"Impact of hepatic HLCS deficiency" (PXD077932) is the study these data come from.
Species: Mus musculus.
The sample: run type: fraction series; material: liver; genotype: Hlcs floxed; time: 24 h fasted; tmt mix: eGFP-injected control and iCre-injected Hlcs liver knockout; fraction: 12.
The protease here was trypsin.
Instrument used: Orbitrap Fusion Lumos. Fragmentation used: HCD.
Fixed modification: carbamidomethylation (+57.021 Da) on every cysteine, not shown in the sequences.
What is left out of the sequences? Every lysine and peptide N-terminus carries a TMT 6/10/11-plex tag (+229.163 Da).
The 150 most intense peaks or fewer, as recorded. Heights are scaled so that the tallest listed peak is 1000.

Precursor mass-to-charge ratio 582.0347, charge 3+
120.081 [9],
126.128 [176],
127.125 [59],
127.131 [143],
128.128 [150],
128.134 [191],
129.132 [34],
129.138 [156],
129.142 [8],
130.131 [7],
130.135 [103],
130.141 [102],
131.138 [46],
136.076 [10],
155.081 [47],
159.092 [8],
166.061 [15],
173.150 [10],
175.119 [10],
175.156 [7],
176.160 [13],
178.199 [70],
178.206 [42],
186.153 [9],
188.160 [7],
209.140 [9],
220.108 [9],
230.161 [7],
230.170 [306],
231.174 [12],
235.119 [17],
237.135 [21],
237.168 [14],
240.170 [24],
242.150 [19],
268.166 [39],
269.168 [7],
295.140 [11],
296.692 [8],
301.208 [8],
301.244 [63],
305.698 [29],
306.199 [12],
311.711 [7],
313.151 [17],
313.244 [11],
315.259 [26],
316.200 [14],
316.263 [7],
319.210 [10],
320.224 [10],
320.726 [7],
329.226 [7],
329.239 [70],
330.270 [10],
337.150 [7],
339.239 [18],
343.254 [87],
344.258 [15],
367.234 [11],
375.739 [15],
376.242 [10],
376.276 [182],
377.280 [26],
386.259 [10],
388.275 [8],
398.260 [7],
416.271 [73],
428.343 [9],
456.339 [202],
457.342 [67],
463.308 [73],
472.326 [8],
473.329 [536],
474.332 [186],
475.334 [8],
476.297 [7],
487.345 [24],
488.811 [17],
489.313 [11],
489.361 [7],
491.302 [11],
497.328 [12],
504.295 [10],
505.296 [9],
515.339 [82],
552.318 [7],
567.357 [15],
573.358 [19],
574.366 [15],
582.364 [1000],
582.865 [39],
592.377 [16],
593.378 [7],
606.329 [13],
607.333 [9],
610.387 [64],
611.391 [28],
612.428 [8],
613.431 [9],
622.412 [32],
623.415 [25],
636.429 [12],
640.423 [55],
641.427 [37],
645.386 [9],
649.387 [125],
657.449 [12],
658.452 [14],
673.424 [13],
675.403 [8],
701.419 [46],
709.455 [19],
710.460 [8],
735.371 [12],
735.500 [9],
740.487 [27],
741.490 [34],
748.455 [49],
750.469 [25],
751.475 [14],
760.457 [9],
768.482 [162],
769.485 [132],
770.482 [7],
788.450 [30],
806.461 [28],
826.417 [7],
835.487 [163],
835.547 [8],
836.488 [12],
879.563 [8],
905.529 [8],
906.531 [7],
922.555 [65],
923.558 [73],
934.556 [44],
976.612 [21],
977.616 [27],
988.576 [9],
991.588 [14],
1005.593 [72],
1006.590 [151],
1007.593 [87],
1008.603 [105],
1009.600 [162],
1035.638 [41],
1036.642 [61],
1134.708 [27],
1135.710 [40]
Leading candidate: ILPSQPGLVHPK (very strong, 99%)
Mods: only the fixed ones | Mass error: +0.6 ppm | Intensity explained: 54% | Bonds covered: 10 of 11 | Source protein: Delta(24)-sterol reductase (Dhcr24, Q8VCH6) | Taxon: Mus musculus
Interpreted peaks: 126.128 is reporter; 127.125 is reporter; 127.131 is reporter; 128.128 is reporter; 128.134 is reporter; 129.132 is reporter; 129.138 is reporter; 129.142 is reporter; 130.131 is reporter; 130.135 is reporter; 130.141 is reporter; 131.138 is reporter; 230.170 is cleaved tag; 231.174 is cleaved tag 13C; 237.168 is y2++; 268.166 is internal PGL; 269.168 is internal PGL 13C; 295.140 is internal PSQ-H2O; 305.698 is y3++; 306.199 is y3++ 13C; 313.151 is internal PSQ; 315.259 is a1; 316.263 is a1 13C; 343.254 is b1; 344.258 is b1 13C; 367.234 is internal PGLV; 376.276 is y1; 377.280 is y1 13C; 428.343 is a2; 456.339 is b2; 457.342 is b2 13C; 473.329 is y2; 474.332 is y2 13C; 475.334 is y2 13C2; 488.811 is y7++; 489.313 is y7++ 13C; 504.295 is internal PGLVH; 592.377 is y3-H2O; 593.378 is y3-H2O 13C; 610.387 is y3; 611.391 is y3 13C; 612.428 is a4; 622.412 is b4-H2O; 623.415 is b4-H2O 13C; 640.423 is b4; 641.427 is b4 13C; 701.419 is y11++; 709.455 is y4; 710.460 is y4 13C; 740.487 is a5; 750.469 is b5-H2O; 751.475 is b5-H2O 13C; 768.482 is b5; 769.485 is b5 13C; 770.482 is b5 13C2; 879.563 is y6; 905.529 is b7-NH3; 906.531 is b7-NH3 13C; 922.555 is b7; 923.558 is b7 13C; 976.612 is y7; 1035.638 is b8; 1134.708 is b9